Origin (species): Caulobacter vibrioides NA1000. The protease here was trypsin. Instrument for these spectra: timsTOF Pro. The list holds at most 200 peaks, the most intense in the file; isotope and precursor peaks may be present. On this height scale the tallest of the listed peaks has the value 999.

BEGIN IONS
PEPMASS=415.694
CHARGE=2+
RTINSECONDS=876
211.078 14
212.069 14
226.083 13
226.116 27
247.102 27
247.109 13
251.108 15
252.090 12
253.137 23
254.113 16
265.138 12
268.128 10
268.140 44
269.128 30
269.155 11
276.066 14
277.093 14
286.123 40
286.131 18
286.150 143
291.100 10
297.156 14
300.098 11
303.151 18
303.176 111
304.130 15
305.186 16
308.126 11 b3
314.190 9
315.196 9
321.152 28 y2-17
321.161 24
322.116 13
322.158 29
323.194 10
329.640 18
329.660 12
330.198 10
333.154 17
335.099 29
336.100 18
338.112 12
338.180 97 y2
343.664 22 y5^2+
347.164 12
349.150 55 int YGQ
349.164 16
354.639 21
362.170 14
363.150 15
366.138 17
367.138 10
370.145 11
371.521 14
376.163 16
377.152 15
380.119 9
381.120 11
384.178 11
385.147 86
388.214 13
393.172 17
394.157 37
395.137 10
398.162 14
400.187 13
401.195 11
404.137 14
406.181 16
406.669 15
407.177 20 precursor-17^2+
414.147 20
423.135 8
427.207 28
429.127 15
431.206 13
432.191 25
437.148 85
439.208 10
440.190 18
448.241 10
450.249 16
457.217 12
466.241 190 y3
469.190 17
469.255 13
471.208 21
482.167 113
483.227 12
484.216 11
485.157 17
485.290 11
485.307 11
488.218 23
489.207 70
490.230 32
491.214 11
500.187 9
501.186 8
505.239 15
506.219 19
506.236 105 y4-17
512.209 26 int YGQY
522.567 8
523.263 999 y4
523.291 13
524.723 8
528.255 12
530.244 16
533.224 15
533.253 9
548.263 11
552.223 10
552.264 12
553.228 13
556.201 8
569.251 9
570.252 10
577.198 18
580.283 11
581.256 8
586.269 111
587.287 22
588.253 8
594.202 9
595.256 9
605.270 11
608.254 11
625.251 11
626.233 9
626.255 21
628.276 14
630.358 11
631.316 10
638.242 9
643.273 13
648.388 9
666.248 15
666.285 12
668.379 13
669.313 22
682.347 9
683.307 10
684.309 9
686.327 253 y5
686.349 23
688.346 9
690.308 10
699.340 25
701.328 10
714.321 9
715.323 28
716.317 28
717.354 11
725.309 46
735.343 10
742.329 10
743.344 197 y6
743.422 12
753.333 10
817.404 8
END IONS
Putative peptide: SGYGQYR
Est. probability: 0.99
Mods: none; Explained intensity: 41%; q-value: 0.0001; Neutral mass: 829.373 Da